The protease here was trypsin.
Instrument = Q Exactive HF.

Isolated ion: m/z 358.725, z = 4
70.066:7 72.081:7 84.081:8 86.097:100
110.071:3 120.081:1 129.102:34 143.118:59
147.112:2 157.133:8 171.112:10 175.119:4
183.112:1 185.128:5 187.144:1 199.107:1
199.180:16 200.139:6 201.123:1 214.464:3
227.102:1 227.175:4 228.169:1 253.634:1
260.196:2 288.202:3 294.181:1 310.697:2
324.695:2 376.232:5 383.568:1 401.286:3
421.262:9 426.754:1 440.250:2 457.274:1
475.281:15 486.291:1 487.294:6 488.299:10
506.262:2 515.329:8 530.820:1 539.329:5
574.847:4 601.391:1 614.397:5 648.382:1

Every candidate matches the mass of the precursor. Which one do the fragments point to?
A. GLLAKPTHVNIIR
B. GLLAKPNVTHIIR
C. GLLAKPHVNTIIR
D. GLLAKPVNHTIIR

Option: A; peptide: GLLAKPTHVNIIR. Count the b and y ions that match: 13 for A, 10 for B, 10 for C and 10 for D.

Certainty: 99%
Assigned peaks:
ion	m/z
imm. P	70.066
imm. V	72.081
imm. K-17	84.081
imm. L/I	86.097
imm. H	110.071
a2	143.118
int. LA-28	157.133
b2	171.112
y1	175.119
int. LA	185.128
int. PT	199.107
int. LL-28	199.180
int. AK	200.139
int. LL	227.175
y2	288.202
y6^2	376.232
y10^3	383.568
y3	401.286
y11^3	421.262
y7^2	426.754
y8^2	475.281
y4	515.329
y9-17^2	530.820
y9^2	539.329
y10^2	574.847
y5	614.397